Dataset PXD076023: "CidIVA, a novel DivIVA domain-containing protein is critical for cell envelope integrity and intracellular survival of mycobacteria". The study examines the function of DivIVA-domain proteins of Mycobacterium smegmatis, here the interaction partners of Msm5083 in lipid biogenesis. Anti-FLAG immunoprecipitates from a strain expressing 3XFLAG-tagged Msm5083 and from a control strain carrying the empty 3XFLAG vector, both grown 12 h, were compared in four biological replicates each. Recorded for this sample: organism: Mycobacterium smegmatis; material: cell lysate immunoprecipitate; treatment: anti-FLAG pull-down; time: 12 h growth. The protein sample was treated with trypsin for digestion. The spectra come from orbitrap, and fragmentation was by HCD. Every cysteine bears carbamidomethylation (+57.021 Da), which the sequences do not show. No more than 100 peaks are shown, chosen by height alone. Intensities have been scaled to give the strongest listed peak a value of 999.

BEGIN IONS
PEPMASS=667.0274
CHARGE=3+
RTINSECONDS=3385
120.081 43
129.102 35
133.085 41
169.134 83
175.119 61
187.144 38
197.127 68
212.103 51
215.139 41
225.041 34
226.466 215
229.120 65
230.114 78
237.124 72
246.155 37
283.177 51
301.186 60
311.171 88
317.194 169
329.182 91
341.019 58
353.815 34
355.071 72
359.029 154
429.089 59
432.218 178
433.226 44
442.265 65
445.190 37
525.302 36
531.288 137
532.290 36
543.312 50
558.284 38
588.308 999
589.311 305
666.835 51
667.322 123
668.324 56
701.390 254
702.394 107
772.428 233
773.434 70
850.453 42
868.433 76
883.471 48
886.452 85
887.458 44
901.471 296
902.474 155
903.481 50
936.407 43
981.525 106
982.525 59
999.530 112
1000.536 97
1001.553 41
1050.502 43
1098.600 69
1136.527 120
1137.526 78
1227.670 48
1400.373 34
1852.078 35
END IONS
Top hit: AGTVITLDDLVEAIGVDAAR (moderate); AGTVLTLDDLVEAIGVDAAR (very low)
The sequence fits with Ile and with Leu.
Measured neutral mass: 1998.060 Da
Marked peaks (first sequence): 175.119 [y1], 187.144 [int(IT-CO)], 197.127 [int(IT-H2O)], 212.103 [b3-H2O], 215.139 [int(IT)], 230.114 [b3], 246.155 [y2], 301.186 [a4], 311.171 [b4-H2O], 317.194 [y3], 329.182 [b4], 432.218 [y4], 442.265 [b5], 445.190 [int(TLDD)], 525.302 [b6-H2O], 531.288 [y5], 532.290 [y5 iso1], 543.312 [b6], 588.308 [y6], 589.311 [y6 iso1], 701.390 [y7], 702.394 [y7 iso1], 772.428 [y8], 773.434 [y8 iso1], 868.433 [b9-H2O], 883.471 [y9-H2O], 886.452 [b9], 887.458 [b9 iso1], 901.471 [y9], 902.474 [y9 iso1], 903.481 [y9 iso2], 981.525 [b10-H2O], 982.525 [b10-H2O iso1], 999.530 [b10], 1000.536 [b10 iso1], 1098.600 [b11]